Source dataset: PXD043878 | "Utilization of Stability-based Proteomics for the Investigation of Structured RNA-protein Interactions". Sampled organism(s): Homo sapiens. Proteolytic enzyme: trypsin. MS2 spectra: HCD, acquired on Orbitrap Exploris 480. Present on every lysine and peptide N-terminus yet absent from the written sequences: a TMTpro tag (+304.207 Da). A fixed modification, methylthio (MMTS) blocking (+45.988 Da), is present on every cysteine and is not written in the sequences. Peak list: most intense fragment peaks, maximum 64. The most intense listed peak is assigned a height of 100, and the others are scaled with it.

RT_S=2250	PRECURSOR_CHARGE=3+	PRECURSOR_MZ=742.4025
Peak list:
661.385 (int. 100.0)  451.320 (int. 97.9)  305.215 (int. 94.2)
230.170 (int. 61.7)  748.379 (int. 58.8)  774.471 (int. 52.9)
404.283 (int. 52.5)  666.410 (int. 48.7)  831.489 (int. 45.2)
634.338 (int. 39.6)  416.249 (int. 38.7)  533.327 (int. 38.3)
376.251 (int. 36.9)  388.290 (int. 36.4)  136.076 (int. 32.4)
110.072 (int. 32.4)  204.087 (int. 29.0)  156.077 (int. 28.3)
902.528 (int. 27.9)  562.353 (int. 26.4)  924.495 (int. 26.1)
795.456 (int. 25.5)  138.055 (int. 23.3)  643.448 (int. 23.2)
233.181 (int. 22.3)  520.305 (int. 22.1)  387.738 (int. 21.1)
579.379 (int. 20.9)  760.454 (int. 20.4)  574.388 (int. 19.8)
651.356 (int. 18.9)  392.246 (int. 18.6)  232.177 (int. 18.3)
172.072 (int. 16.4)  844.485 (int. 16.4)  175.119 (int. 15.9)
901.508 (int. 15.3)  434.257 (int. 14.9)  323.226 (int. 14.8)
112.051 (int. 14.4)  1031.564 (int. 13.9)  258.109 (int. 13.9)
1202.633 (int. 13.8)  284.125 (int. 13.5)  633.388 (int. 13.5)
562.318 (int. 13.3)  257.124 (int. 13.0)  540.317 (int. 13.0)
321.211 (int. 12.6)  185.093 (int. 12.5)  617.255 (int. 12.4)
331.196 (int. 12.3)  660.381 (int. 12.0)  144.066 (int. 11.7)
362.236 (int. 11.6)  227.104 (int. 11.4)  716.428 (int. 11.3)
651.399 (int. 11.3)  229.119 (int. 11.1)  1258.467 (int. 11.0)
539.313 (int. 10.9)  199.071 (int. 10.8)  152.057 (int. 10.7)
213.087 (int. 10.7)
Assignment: VEQLGAEGNVEESQK (confidence 90%)
Modified residues: only the fixed ones; Formula: C82[13C]14H159N21[15N]4O34; Theoretical neutral mass: 2224.1832 Da; Precursor neutral mass: 2224.186 Da; Order not fixed by the main ion series: G8-N9
Fragment assignments: 258.109 (int(GAE)) | 305.215 (cleaved tag) | 404.283 (b_1) | 451.320 (y_1) | 533.327 (b_2) | 562.353 (y_2-NH3) | 579.379 (y_2) | 633.388 (a_3) | 661.385 (b_3) | 666.410 (y_3) | 774.471 (b_4) | 795.456 (y_4) | 831.489 (b_5) | 902.528 (b_6) | 924.495 (y_5) | 1031.564 (b_7) | 1202.633 (b_9)